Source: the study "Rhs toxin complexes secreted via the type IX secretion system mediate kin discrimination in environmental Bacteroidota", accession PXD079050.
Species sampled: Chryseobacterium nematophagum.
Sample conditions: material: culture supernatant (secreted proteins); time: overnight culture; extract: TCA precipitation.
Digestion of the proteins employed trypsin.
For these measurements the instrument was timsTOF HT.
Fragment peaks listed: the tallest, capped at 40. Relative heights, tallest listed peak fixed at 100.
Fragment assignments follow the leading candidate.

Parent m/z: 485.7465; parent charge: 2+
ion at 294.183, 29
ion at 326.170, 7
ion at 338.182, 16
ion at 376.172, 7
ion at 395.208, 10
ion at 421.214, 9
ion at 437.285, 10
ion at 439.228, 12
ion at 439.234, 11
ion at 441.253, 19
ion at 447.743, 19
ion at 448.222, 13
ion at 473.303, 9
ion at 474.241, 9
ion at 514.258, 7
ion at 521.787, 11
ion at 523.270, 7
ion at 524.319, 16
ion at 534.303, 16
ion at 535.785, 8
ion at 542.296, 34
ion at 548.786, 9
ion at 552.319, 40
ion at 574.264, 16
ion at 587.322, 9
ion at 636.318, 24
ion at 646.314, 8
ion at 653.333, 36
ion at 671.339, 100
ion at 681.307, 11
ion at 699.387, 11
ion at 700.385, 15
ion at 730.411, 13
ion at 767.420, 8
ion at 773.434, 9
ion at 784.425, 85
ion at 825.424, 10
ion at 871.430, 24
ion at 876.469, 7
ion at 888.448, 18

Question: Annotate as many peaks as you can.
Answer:
294.183  y_2
441.253  y_3
542.296  y_4
671.339  y_5
784.425  y_6
653.333  y_5-H2O

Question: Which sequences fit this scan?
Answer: DALETFFK (0.99)